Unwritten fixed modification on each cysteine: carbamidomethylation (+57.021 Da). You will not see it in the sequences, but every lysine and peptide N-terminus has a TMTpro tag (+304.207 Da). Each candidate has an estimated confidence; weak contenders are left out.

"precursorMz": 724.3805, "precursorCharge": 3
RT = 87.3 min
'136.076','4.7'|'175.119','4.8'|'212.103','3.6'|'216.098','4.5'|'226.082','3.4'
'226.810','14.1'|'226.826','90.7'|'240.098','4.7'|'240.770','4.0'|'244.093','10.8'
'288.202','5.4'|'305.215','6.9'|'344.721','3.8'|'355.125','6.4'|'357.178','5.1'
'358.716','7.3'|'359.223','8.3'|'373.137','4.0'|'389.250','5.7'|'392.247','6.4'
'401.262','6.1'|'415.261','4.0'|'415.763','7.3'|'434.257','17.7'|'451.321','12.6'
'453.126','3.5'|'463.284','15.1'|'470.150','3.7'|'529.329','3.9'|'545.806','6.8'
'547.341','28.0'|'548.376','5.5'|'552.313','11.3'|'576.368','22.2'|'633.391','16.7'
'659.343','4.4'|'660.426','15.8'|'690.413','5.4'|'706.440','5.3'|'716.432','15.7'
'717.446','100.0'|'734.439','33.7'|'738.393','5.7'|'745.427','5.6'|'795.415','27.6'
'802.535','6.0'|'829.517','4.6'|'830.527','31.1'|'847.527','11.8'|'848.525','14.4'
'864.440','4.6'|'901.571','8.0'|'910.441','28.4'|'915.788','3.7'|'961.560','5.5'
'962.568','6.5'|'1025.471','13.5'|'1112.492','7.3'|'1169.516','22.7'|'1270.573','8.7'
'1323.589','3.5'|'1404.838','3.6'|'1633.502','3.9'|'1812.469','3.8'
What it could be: {"ELLGLATGSDN(deam)GWYTLR": 0.99}
Modified residues: deamidation on N11; Formula: C91[13C]7H152N22[15N]2O31; Mass error: -1.6 ppm; Matched intensity: 47%; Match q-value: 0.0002; Order not fixed by the main ion series: none
Fragment annotation: y1 at 175.12; y2 at 288.20; y3 at 389.25; y4 at 552.31; y5 at 738.39; y6 at 795.42; y7 at 910.44; y8 at 1025.47; y9 at 1112.49; y10 at 1169.52; y11 at 1270.57; b1 at 434.26; b2 at 547.34; b3 at 660.43; b4 at 717.45; b5 at 830.53; b6 at 901.57; y12-H2O at 1323.59; b2-H2O at 529.33; a5 at 802.54; imm Y at 136.08; whole tag at 305.22

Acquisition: enzyme=trypsin. MS used: Orbitrap Fusion Lumos.